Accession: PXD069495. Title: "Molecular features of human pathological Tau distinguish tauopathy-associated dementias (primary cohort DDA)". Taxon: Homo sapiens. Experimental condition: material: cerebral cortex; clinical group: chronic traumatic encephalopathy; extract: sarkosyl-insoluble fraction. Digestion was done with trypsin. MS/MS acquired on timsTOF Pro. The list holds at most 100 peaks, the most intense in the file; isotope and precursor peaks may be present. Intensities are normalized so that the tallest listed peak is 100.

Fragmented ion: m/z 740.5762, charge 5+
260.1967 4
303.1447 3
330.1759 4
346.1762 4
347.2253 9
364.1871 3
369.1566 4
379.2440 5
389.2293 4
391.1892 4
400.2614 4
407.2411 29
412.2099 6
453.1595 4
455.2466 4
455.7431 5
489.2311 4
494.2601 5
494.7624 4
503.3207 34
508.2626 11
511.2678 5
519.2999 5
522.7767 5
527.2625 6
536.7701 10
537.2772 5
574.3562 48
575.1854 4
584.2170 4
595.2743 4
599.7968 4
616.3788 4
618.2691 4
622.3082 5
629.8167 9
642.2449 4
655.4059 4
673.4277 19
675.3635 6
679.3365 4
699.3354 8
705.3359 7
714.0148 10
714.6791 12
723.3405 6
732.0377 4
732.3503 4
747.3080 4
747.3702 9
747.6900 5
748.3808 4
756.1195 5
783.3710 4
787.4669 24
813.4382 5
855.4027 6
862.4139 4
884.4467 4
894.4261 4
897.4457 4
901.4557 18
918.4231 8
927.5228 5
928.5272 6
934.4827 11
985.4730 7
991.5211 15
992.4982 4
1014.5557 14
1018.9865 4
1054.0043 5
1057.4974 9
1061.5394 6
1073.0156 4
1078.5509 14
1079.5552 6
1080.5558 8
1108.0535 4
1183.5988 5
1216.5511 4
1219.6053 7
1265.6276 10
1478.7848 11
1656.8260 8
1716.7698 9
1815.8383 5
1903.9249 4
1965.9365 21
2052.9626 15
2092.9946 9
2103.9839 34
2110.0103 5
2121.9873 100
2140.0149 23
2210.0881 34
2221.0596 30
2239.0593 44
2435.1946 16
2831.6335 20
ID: LGVHPLSC(pam)HGWVLGEHGDSSVPVWSGM(ox)NVAGVSLK [99%]
Modified residues: propionamide on C8 and oxidation on M27
Formula: C164H252N46O48S2
Precursor error: +8.4 ppm
From protein: L-lactate dehydrogenase A chain (LDHA, P00338)
Residues: 178-212
Ion assignments:
260.1967 y2 +LK
347.2253 y3 +S
503.3207 y5 +GV
574.3562 y6 +A
673.4277 y7 +V
787.4669 y8 +N
991.5211 y10 +GM(ox)
1078.5509 y11 +S
407.2411 b4
508.2626 b9^2
536.7701 b10^2 +G
629.8167 b11^2 +W
679.3365 b12^2 +V
1656.8260 b15 +LGE
897.4457 b16^2 +H
1965.9365 b18 +GD
2052.9626 b19 +S
2140.0149 b20 +S
714.0148 b20^3
2239.0593 b21 +V
2435.1946 b23 +PV
655.4059 y7-H2O
927.5228 y10-CH4SO
1014.5557 y11-CH4SO
1061.5394 y11-NH3
389.2293 b4-H2O
2121.9873 b20-H2O
2221.0596 b21-H2O
379.2440 a4
527.2625 PVWSG internal
1079.5552 y11+i
1080.5558 y11+2i